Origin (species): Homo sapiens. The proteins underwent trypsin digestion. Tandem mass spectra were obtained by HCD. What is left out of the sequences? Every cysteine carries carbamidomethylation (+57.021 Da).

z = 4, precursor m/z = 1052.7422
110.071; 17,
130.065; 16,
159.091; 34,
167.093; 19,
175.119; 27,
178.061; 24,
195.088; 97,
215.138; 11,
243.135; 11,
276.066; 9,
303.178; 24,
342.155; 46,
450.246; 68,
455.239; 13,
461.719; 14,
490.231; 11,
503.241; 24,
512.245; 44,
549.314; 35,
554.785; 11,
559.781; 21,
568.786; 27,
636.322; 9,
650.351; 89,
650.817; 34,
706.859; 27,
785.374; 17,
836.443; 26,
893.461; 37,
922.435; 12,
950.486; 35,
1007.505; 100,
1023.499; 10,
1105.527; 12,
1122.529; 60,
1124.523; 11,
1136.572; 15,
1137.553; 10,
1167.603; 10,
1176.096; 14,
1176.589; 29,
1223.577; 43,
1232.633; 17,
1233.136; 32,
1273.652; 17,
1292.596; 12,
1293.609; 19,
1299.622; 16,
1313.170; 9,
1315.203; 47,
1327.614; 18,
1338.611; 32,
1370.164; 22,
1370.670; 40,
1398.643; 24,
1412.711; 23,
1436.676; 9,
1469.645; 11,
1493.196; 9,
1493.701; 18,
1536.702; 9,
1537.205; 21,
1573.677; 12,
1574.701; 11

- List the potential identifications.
  GHFLSGWHTIYLPDCRPLTVLCDMDTDGGGWTVFQR
Certainty: 0.99

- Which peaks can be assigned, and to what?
  y9 at 1007.505, b2 at 195.088, y3 at 450.246, y10 at 1122.529, b3 at 342.155, b9(2+) at 512.245, y11 at 1223.577, b23(2+) 13C at 1370.670, y7 at 893.461, y4 at 549.314, y8 at 950.486, immonium W at 159.091, b21(2+) 13C at 1233.136, y12 at 1338.611, b20(2+) 13C at 1176.589, b12(2+) at 706.859, b10(2+) at 568.786, y1 at 175.119, y6 at 836.443, y24(2+) at 1398.643, b9-H2O(2+) at 503.241, y2 at 303.178, b12 at 1412.711, b23(2+) at 1370.164, b10-H2O(2+) at 559.781, y26(2+) 13C at 1537.205, a2 at 167.093, b25(2+) 13C at 1493.701, b21(2+) at 1232.633, immonium H at 110.071, b7 at 785.374, b11 at 1299.622, b10 at 1136.572, b20(2+) at 1176.096, b8(2+) at 461.719, b4 at 455.239, b8 at 922.435, y22(2+) at 1292.596, int(TI) at 215.138, y13 at 1469.645, y26(2+) at 1536.702, int(DC) at 276.066, b25(2+) at 1493.196

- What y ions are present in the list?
  y1, y2, y3, y4, y6, y7, y8, y9, y10, y11, y12, y13, y22, y24 and y26.

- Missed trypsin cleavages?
  No, none.

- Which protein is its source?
  Ficolin-2 (FCN2, Q15485), residues 112 to 147.